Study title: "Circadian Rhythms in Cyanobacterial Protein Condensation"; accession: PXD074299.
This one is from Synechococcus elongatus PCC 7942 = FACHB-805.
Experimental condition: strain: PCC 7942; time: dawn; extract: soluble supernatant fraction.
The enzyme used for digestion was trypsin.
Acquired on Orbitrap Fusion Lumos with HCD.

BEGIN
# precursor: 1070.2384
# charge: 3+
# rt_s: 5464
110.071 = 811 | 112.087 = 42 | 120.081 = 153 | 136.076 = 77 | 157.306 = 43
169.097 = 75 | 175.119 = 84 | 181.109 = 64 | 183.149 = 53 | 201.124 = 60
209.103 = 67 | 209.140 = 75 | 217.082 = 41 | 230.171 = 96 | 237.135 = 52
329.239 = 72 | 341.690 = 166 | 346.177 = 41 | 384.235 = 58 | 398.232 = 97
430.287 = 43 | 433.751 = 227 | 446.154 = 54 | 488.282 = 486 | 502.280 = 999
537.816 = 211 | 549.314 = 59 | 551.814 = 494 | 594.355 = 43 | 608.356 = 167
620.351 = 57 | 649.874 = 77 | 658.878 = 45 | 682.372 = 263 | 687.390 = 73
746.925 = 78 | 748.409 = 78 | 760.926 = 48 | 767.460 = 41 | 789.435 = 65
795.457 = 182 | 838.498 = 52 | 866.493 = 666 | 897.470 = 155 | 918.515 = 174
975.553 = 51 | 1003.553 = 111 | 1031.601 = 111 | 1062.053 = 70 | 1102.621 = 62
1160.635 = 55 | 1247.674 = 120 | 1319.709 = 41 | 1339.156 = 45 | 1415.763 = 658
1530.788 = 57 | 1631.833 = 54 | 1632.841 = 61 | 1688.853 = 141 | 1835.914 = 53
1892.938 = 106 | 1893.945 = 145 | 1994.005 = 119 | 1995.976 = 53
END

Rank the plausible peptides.
[+229.1629]-VTHDIAHVITGFGTDPASELGLQAFNLR, confident

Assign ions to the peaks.
* 502.280 = b7²⁺
* 110.071 = imm H
* 866.493 = b6
* 1415.763 = y13
* 551.814 = b8²⁺
* 682.372 = b4
* 433.751 = b6²⁺
* 795.457 = b5
* 918.515 = y8
* 608.356 = b9²⁺
* 341.690 = b4²⁺
* 897.470 = b15²⁺
* 120.081 = imm F
* 1893.945 = y18 iso1
* 1688.853 = y16
* 1247.674 = y11
* 1994.005 = y19
* 1003.553 = b7
* 1031.601 = y9
* 1892.938 = y18
* 398.232 = b5²⁺
* 230.171 = whole tag
* 175.119 = y1
* 748.409 = y6
* 649.874 = b10-H2O²⁺
* 169.097 = internal-PA
* 209.140 = internal-HV-CO
* 687.390 = b11²⁺
* 329.239 = b1
* 209.103 = internal-AH
* 789.435 = b13²⁺
* 181.109 = internal-AH-CO
* 1102.621 = b8
* 1632.841 = y15 iso1
* 549.314 = y4
* 384.235 = y3-H2O
* 1530.788 = y14
* 620.351 = y5
* 1160.635 = y10
* 1631.833 = y15
* 1835.914 = y17
* 838.498 = a6
* 237.135 = internal-HV
* 975.553 = a7
* 760.926 = b12²⁺
* 658.878 = b10²⁺
* 430.287 = b2
* 112.087 = imm R-NH3
* 767.460 = a5
* 217.082 = internal-TD